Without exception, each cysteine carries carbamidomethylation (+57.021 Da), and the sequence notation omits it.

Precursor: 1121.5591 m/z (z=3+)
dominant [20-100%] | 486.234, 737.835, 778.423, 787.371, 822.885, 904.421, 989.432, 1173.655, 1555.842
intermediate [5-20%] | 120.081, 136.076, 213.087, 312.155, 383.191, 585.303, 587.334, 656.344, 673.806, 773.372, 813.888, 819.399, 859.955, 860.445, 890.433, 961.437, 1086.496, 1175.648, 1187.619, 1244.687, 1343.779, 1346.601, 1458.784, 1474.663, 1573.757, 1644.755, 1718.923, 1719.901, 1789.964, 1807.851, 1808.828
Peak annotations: y11 = 1173.655 | y11++ = 587.334 | y12 = 1244.687 | y13 = 1343.779 | y14 = 1458.784 | y15 = 1555.842 | y15++ = 778.423 | y16 = 1718.923 | y16++ = 859.955 | y17 = 1789.964 | y22++ = 1187.619 | b9 = 989.432 | b10 = 1086.496 | b12 = 1346.601 | b12++ = 673.806 | b13 = 1474.663 | b13++ = 737.835 | b14 = 1573.757 | b14++ = 787.371 | b15 = 1644.755 | b15++ = 822.885 | b16 = 1807.851 | b16++ = 904.421 | b15-H2O++ = 813.888 | a9 = 961.437 | internal PD = 213.087 | internal PDV = 312.155 | internal PDVA = 383.191 | internal PPYQ = 486.234 | internal PPYQV = 585.303 | internal PPYQVA = 656.344 | imm(F) = 120.081 | imm(Y) = 136.076
Proposed peptide: RPEEGESGFPPYQVAYPDVAPVMLLSEASVK
Probability correct: 90%
Chemical formula: C152H232N36O48S
Error: +0.4 ppm
Bonds covered: 11 of 30
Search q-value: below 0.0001
Neutral mass: 3361.655 Da
Order not shown by the fragments: R1-F9, P11-Y12, P21-K31

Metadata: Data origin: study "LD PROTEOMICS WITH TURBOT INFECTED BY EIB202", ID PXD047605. Sample: Scophthalmus maximus. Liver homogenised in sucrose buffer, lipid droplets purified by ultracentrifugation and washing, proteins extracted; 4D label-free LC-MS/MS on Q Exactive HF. Experimental condition: material: liver lipid droplets; time: 48 hours post-injection; treatment: PBS injection (control). Cleavage enzyme: trypsin. Instrument = Q Exactive HF; fragmentation = HCD.